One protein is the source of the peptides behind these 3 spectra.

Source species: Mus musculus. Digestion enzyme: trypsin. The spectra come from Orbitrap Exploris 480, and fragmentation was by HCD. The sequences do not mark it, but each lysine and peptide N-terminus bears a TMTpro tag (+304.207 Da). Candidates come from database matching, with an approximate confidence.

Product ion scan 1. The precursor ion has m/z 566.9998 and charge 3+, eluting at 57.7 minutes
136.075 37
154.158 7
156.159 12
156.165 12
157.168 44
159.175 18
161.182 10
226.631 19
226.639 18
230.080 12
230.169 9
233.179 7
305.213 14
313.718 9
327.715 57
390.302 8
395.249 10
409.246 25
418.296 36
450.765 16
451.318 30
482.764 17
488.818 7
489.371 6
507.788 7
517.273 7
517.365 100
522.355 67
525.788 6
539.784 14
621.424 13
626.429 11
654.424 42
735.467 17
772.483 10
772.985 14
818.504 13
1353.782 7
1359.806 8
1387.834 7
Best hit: LVHYM[Oxidation]NVAK
Match confidence: secure
Other candidates: nothing close
Annotated peaks:
- 451.318: y1
- 522.355: y2
- 621.424: y3
- 735.467: y4
- 418.296: b1
- 517.365: b2
- 654.424: b3
- 327.715: b3++
- 409.246: b4++
- 482.764: b5++
- 539.784: b6++
- 818.504: y5-CH4SO
- 390.302: a1
- 489.371: a2
- 626.429: a3
- 136.075: Imm-Y
- 305.213: intact tag

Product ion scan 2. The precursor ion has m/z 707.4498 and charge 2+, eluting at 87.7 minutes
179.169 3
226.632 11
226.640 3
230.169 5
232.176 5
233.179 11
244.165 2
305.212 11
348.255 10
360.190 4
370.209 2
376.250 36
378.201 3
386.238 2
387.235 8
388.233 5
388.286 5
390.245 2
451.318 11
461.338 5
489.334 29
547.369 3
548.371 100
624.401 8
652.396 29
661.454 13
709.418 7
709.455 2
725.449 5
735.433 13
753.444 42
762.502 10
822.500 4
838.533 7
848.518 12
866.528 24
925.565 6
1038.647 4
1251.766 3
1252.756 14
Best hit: ALYTLPK
Match confidence: secure
Other candidates: nothing close
Annotated peaks:
- 451.318: y1
- 548.371: y2
- 661.454: y3
- 762.502: y4
- 925.565: y5
- 1038.647: y6
- 376.250: b1
- 489.334: b2
- 652.396: b3
- 753.444: b4
- 866.528: b5
- 735.433: b4-H2O
- 848.518: b5-H2O
- 348.255: a1
- 461.338: a2
- 624.401: a3
- 725.449: a4
- 838.533: a5
- 360.190: int. LYT-H2O
- 378.201: int. LYT
- 305.212: intact tag

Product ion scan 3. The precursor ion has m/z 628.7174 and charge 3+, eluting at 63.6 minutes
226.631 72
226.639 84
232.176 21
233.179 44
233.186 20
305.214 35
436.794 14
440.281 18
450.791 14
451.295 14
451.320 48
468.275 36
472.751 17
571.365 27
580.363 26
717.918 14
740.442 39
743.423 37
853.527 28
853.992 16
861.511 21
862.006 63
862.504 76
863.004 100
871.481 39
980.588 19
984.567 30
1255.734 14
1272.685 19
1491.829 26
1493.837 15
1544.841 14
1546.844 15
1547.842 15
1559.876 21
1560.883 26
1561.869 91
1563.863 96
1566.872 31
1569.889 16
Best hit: YKIQYEK
Match confidence: secure
Other candidates: nothing close
Annotated peaks:
- 451.320: y1
- 580.363: y2
- 743.423: y3
- 871.481: y4
- 984.567: y5
- 468.275: b1
- 450.791: b2++
- 571.365: b4++
- 440.281: a1
- 305.214: intact tag
- 451.295: b2++ M+1

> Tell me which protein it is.
Nebulin (Neb, A0A571BF58).